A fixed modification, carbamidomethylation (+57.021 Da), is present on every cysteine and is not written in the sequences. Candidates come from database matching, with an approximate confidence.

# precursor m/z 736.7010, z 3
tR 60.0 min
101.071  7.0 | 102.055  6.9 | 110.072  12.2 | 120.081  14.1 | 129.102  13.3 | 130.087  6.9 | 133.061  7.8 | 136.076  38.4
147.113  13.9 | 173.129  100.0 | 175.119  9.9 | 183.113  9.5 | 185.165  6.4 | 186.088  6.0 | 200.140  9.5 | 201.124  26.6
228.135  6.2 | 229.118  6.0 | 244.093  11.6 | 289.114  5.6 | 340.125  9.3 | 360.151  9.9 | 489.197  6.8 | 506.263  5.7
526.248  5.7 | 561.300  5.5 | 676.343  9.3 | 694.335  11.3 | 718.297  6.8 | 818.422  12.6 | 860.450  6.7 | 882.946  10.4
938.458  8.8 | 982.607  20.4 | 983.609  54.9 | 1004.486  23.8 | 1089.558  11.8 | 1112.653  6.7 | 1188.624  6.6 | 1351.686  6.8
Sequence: SIDQEGNIYVTQALDREEK - 99%
Mods: none
Calculated monoisotopic mass: 2207.0706 Da
Precursor mass error: +4.8 ppm
Cleavages seen: 9 of 18
Organism: Mus musculus
Order not fixed by the main ion series: S1-I2, D3-Q4, G6-I8, T11-Q12, A13-D15, R16-E18
Peak assignments:
* 147.113 = y1
* 561.300 = y4
* 860.450 = y7
* 1089.558 = y9
* 1188.624 = y10
* 1351.686 = y11
* 676.343 = y11^2
* 818.422 = y14^2
* 882.946 = y15^2
* 1004.486 = y17^2
* 201.124 = b2
* 129.102 = y1-H2O
* 130.087 = y1-NH3
* 938.458 = y16-NH3^2
* 183.113 = b2-H2O
* 173.129 = a2
* 200.140 = int NI-CO
* 228.135 = int NI
* 229.118 = int ID
* 244.093 = int DQ
* 101.071 = imm. Q
* 102.055 = imm. E
* 136.076 = imm. Y

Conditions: The study covers Homo sapiens and Mus musculus. Proteins were subjected to digestion with trypsin. The experiment used HCD for fragmentation.